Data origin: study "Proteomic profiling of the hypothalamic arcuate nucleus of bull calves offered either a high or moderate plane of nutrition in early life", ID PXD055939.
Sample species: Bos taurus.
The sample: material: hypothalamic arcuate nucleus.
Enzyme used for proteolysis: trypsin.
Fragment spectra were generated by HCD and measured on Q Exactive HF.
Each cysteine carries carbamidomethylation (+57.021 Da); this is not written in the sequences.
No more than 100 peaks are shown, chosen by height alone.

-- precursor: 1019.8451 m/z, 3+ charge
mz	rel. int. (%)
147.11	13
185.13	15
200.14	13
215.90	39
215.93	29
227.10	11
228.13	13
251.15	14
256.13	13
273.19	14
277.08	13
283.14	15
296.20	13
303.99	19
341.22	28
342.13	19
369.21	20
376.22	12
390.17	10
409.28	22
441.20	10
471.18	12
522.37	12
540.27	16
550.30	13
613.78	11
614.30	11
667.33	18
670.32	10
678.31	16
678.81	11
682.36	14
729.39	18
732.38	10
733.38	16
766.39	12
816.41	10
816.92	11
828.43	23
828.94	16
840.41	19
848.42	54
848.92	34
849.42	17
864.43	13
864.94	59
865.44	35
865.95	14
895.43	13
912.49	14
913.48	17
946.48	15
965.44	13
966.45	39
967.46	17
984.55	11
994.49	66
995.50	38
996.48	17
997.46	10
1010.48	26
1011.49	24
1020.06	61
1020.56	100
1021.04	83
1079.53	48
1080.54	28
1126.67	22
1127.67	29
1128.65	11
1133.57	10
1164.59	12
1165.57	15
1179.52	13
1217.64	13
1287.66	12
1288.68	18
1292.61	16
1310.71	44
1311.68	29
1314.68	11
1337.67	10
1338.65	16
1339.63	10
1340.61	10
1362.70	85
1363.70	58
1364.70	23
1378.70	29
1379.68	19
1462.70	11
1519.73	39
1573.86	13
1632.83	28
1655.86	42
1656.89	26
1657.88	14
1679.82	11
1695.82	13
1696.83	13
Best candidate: HLEGLSEEAIM[Oxidation]ELNLPTGIPMVYELDK - very high, 99%
Calculated mass: 3056.5086 Da
Mass error: +1.6 ppm
Intensity explained: 34%
Backbone bonds with an ion: 12 of 26
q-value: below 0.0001
Species: Bos taurus
Fragment annotation: 147.11 -> y_1, 251.15 -> b_2, 256.13 -> int. PTG, 341.22 -> int. LNL, 369.21 -> int. LPTG, 390.17 -> int. IM[Oxidation]E, 540.27 -> b_10²⁺, 550.30 -> b_5, 613.78 -> b_11²⁺, 667.33 -> y_5, 678.31 -> b_12²⁺, 678.81 -> b_12²⁺ 13C, 729.39 -> y_13-H2O²⁺, 766.39 -> y_6, 848.42 -> b_15²⁺, 848.92 -> b_15²⁺ 13C, 849.42 -> b_15²⁺ 13C2, 966.45 -> b_9, 967.46 -> b_9 13C, 994.49 -> y_8, 995.50 -> y_8 13C, 1079.53 -> b_10, 1080.54 -> b_10 13C, 1164.59 -> y_10, 1362.70 -> y_12, 1363.70 -> y_12 13C, 1364.70 -> y_12 13C2, 1695.82 -> b_15, 1696.83 -> b_15 13C